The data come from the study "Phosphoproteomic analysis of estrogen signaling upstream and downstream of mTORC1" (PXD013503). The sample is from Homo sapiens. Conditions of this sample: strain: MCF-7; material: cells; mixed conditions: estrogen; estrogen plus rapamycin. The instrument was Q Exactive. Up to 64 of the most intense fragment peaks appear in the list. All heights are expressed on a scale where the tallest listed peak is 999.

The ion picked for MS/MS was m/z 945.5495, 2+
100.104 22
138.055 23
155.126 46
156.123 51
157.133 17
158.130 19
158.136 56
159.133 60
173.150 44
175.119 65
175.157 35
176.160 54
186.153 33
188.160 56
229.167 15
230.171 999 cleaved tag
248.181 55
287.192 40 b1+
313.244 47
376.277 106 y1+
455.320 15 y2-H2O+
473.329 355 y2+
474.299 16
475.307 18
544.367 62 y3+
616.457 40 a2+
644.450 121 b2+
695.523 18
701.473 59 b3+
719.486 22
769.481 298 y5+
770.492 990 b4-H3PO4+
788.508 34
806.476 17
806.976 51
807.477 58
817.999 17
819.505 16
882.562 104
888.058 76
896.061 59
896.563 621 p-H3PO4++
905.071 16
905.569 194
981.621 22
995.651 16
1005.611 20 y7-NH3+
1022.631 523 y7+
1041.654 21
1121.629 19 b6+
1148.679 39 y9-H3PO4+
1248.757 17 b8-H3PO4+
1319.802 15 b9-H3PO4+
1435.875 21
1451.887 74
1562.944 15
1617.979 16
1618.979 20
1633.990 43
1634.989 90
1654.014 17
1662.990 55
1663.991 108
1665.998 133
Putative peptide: [+229.1629]-GK[+229.1629]GS[+79.9663]PRPQAPK[+229.1629] - confident, 99%
Elemental formula: C72[13C]12H144N20[15N]3O23P | Cleavages seen: 8 of 10 | Neutral mass: 1889.084 Da | Stretches of unproven order: P5-R6, P7-Q8